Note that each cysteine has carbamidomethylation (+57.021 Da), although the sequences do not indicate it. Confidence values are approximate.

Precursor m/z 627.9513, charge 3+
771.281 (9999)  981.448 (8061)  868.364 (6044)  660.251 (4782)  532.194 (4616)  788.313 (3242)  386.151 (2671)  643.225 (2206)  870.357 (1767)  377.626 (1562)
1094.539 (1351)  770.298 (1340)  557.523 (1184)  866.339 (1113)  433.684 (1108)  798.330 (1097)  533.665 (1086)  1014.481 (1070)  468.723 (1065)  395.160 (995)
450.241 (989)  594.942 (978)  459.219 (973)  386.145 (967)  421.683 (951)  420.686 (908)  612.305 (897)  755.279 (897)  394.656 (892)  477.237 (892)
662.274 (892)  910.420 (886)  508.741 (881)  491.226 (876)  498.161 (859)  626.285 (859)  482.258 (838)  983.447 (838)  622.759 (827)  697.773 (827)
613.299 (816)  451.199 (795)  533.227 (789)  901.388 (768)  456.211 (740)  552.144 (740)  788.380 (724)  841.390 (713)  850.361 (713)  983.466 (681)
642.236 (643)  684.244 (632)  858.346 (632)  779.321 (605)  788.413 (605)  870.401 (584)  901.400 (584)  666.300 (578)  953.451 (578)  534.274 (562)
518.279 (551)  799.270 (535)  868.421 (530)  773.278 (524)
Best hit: ALQHCEELIQQY[+79.9663]NR
Est. probability: 90%
Not ruled out: none in contention
PTMs: phosphorylation on Y12; Precursor mass error: +4.3 ppm; Share of listed intensity explained: 53%; Bond coverage: 6 of 13; Measured neutral mass: 1880.832 Da; Residues whose order the peaks leave open: A1-H4, C5-E7, Y12-R14
What each peak is:
771.281 (9999)(y5-NH3)  981.448 (8061)(b8)  868.364 (6044)(b7)  660.251 (4782)(y4)  532.194 (4616)(y3)  788.313 (3242)(y5)  386.151 (2671)(none)  643.225 (2206)(y4-NH3)  870.357 (1767)(none)  377.626 (1562)(none)
1094.539 (1351)(b9)  770.298 (1340)(none)  557.523 (1184)(none)  866.339 (1113)(none)  433.684 (1108)(none)  798.330 (1097)(none)  533.665 (1086)(none)  1014.481 (1070)(y7)  468.723 (1065)(none)  395.160 (995)(none)
450.241 (989)(b4)  594.942 (978)(none)  459.219 (973)(none)  386.145 (967)(y5-NH3++)  421.683 (951)(none)  420.686 (908)(none)  612.305 (897)(none)  755.279 (897)(none)  394.656 (892)(y5++)  477.237 (892)(none)
662.274 (892)(none)  910.420 (886)(none)  508.741 (881)(none)  491.226 (876)(b8++)  498.161 (859)(none)  626.285 (859)(none)  482.258 (838)(none)  983.447 (838)(none)  622.759 (827)(none)  697.773 (827)(none)
613.299 (816)(none)  451.199 (795)(y6++)  533.227 (789)(none)  901.388 (768)(y6)  456.211 (740)(none)  552.144 (740)(none)  788.380 (724)(none)  841.390 (713)(none)  850.361 (713)(b7-H2O)  983.466 (681)(none)
642.236 (643)(none)  684.244 (632)(none)  858.346 (632)(none)  779.321 (605)(none)  788.413 (605)(none)  870.401 (584)(none)  901.400 (584)(none)  666.300 (578)(none)  953.451 (578)(a8)  534.274 (562)(none)
518.279 (551)(none)  799.270 (535)(none)  868.421 (530)(none)  773.278 (524)(none)

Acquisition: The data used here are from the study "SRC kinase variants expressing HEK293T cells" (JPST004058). Organism(s): Homo sapiens. Experimental condition: strain: HEK293T; material: cell lysate; extract: TiO2 phosphopeptide enrichment. Protein digestion was performed with trypsin.